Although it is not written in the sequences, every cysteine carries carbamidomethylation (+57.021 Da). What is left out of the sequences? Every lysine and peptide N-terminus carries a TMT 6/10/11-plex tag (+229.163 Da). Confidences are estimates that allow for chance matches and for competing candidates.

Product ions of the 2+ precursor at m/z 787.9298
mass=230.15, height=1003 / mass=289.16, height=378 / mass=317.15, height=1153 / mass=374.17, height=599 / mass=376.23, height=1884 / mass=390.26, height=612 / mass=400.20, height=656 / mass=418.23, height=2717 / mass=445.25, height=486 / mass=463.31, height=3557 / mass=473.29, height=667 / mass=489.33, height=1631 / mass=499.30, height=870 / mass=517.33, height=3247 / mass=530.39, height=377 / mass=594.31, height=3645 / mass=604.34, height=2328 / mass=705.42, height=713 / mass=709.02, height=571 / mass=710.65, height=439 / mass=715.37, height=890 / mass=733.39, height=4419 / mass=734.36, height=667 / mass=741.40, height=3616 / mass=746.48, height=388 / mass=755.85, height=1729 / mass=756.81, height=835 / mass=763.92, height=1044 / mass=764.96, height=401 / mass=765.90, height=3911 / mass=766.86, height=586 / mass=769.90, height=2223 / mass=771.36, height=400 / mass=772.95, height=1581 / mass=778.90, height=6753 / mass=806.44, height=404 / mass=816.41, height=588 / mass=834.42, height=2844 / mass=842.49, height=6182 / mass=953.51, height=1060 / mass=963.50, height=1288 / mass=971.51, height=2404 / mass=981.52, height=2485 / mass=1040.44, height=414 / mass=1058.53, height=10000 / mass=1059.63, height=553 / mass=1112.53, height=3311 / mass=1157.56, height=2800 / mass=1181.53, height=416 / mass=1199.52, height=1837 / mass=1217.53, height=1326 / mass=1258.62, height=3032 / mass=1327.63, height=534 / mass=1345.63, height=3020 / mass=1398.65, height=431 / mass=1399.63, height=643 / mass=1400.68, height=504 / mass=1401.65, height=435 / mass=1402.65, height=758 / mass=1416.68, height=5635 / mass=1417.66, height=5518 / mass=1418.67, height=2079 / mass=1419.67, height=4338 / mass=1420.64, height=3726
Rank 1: STVSETFMSK (high)
Modified residues: only the fixed ones | Precursor mass error: +1.5 ppm | Cleavages seen: 9 of 9 | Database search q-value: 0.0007 | Neutral mass: 1573.845 Da | Order not fixed by the main ion series: none
Fragment matches: a1 289.16, b1 317.15, y1 376.23, a2 390.26, b2-H2O 400.20, b2 418.23, y2-H2O 445.25, y2 463.31, a3 489.33, b3-H2O 499.30, b3 517.33, y3 594.31, b4 604.34, a5 705.42, b5-H2O 715.37, b5 733.39, b5 isotope 734.36, y4 741.40, parent-H2O²⁺ 778.90, a6 806.44, b6-H2O 816.41, b6 834.42, y5 842.49, y6-H2O or a7 953.51, b7-H2O 963.50, y6 971.51, b7 981.52, y7-H2O 1040.44, y7 1058.53, y7 isotope 1059.63, b8 1112.53, y8 1157.56, b9-H2O 1181.53, b9 1199.52, y9 1258.62

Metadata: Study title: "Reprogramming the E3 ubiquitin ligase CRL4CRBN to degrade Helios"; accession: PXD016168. Material from Homo sapiens was analysed. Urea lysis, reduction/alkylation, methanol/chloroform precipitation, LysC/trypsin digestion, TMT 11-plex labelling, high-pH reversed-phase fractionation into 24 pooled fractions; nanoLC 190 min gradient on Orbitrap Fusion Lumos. Experimental condition: run type: fraction series; strain: Jurkat; material: cells; health: T-cell acute lymphoblastic leukemia cell line; time: 4 hours; tmt channels: vehicle (DMSO) x3, ALV1 1 µM, ALV2 1 µM; fraction: 5. Enzymatic digestion was performed using trypsin. Fragment spectra were generated by CID and measured on Orbitrap Fusion Lumos. Fragment masses are of low resolution, good to about 0.5 m/z.